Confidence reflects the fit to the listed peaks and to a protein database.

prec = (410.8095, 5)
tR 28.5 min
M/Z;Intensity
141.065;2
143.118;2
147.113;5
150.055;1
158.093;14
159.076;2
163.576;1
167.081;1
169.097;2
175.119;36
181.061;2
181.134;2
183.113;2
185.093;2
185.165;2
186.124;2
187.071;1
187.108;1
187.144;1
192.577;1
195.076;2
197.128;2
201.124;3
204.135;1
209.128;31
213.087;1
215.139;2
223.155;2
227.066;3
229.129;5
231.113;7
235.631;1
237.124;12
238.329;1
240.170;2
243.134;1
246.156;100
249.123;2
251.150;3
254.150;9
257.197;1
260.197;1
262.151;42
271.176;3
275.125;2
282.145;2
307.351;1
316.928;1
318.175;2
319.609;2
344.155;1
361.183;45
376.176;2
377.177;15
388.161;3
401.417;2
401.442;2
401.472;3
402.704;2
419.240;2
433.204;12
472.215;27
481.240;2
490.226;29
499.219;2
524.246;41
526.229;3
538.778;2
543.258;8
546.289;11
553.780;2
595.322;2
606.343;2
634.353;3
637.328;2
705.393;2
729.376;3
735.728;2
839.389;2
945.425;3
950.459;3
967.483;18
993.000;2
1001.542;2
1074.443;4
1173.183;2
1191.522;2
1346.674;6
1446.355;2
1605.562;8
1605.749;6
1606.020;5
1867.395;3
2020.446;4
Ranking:
1. KKVEEDTHHLETLEDAR, probability 99%
Formula: C86H140N26O32; Calculated monoisotopic mass: 2049.0127 Da; Intensity explained: 49%; Backbone bonds with an ion: 8 of 16; Order not fixed by the main ion series: V3-D6, T7-H8, H9-E11, T12-L13
Fragment annotation:
  246.156 y2
  361.183 y3
  175.119 y1
  490.226 y4
  472.215 y4-H2O
  967.483 b8
  158.093 y1-NH3
  1346.674 b11
  229.129 y2-NH3
  729.376 b6
  251.150 internal HL
  950.459 b8-NH3
  240.170 b2-NH3
  197.128 internal TL-H2O
  223.155 internal HL-CO
  215.139 internal TL
  275.125 internal HH
  159.076 internal DA-CO
  481.240 internal HLET
  376.176 internal THH
  257.197 b2
  187.144 internal TL-CO
  243.134 internal LE
  344.155 y3-NH3
  187.071 internal DA

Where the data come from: The sample under study is from Schistosoma mansoni. Experimental condition: material: esophageal fragment; time: adult, 45 days after mouse infection. Proteolysis: trypsin.